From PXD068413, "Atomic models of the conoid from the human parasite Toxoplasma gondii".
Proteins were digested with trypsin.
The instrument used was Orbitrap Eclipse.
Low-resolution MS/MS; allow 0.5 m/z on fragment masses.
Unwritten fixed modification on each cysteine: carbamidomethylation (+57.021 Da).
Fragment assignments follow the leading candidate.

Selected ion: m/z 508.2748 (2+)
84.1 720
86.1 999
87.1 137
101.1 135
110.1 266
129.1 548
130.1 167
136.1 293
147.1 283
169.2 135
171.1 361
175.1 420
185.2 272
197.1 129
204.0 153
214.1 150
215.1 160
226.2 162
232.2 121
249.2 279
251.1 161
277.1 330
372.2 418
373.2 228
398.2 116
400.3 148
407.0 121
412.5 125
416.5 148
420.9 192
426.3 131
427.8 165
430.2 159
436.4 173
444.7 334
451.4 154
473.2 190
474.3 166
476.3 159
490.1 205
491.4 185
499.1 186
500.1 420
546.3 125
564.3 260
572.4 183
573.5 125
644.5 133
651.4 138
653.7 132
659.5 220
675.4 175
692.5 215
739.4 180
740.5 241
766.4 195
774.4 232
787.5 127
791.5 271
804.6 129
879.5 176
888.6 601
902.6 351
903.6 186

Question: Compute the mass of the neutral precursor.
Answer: 1014.535 Da, i.e. (m/z − 1.00728) × 2.

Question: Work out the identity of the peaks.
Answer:
ion	m/z
y1	147.1
y2	204.0
y4	372.2
y5	473.2
y6	572.4
y7	659.5
y8	774.4
y10	902.6
b2	171.1
b7	644.5
y1-H2O	129.1
b5-H2O	426.3
a3	214.1
y10+i	903.6

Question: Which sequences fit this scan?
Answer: LGADSVTPAGK (confidence 99%)

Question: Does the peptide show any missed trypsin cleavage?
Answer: None.

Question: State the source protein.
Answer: CRAL/TRIO domain-containing protein (TGME49_228760, S8GFY0), residues 336 to 346.